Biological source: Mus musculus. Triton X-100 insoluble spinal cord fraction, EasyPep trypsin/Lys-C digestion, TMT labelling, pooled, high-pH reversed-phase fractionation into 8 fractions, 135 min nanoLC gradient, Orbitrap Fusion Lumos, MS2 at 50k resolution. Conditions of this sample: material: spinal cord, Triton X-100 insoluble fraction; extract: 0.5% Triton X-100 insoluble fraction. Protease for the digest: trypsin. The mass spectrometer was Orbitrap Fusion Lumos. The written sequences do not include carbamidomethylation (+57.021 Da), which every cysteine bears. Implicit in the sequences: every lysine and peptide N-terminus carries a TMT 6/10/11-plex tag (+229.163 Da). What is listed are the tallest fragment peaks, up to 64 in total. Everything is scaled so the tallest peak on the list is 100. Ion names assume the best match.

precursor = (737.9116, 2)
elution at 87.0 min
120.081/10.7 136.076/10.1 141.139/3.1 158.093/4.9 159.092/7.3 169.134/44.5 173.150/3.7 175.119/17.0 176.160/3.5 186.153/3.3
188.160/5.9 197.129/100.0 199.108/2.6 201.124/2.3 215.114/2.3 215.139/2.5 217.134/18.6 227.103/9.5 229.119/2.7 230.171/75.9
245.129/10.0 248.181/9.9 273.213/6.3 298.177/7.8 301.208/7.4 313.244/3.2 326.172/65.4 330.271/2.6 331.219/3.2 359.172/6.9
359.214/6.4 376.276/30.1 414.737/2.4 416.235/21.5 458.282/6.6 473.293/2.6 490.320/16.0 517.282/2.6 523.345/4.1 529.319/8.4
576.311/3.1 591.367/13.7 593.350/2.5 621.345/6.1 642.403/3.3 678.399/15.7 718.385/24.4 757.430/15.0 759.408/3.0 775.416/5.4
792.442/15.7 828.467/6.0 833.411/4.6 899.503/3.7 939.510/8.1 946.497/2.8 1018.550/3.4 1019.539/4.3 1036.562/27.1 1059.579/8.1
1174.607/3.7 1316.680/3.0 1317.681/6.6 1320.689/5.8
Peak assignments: [(175.119, "y1+ +R"), (576.311, "y6+"), (718.385, "y8+ +AA"), (833.411, "y9+ +D"), (946.497, "y10+ +I"), (1059.579, "y11+ +L"), (1174.607, "y12+ +D"), (301.208, "b1+ +A"), (416.235, "b2+ +D"), (529.319, "b3+ +L"), (642.403, "b4+ +I"), (757.430, "b5+ +D"), (828.467, "b6+ +A"), (899.503, "b7+ +A"), (158.093, "y1-NH3+"), (215.114, "y2-NH3+"), (273.213, "a1+"), (230.171, "cleaved tag")]
Top candidate: ADLIDAAGSSLGR
Reliability: 99%
Alternative assignments: none
Modified residues: only the fixed ones
Molecular formula: C59[13C]4H108N17[15N]O22
Monoisotopic mass: 1473.7990 Da
Precursor error: +6.5 ppm
Share of listed intensity explained: 29%
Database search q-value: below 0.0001